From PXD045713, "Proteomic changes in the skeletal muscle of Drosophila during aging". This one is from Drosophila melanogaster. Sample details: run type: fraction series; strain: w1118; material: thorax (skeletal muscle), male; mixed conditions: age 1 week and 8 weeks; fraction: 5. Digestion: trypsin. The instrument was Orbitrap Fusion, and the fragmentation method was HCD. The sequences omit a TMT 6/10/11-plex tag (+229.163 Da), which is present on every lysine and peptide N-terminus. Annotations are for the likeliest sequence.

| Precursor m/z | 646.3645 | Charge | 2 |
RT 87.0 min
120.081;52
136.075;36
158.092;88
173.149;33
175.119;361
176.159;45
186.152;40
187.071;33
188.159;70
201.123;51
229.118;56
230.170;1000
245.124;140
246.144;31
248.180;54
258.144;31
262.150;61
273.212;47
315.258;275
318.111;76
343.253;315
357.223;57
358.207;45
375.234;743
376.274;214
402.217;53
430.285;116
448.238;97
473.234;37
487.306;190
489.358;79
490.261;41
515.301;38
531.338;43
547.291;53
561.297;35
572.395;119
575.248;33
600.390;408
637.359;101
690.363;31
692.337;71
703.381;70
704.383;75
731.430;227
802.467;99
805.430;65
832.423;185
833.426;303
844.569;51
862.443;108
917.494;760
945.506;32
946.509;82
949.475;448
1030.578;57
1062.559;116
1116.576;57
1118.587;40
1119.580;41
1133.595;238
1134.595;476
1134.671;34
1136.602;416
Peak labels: 175.12 is y1 +R, 262.15 is y2 +S, 375.23 is y3 +L, 490.26 is y4 +D, 561.30 is y5 +A, 692.34 is y6 +M, 862.44 is y8 +GI, 949.48 is y9 +S, 343.25 is b1 +I, 430.29 is b2 +S, 487.31 is b3 +G, 600.39 is b4 +I, 731.43 is b5 +M, 802.47 is b6 +A, 917.49 is b7 +D, 1030.58 is b8 +L, 158.09 is y1-NH3, 245.12 is y2-NH3, 357.22 is y3-H2O, 358.21 is y3-NH3, 473.23 is y4-NH3, 315.26 is a1, 572.40 is a4, 637.36 is parent-H2O^2, 187.07 is internal AD, 201.12 is internal LS, 229.12 is internal DL, 258.14 is internal SGI, 318.11 is internal MAD, 230.17 is whole tag
Assignment: ISGIMADLSR 99%
PTMs: only the fixed ones
Chemical formula: C52[13C]4H99N14[15N]O17S
Calculated monoisotopic mass: 1290.7169 Da
Error: -1.9 ppm
Explained intensity: 65%
Bond coverage: 9 of 9
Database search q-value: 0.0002
Residues the ladder does not order: none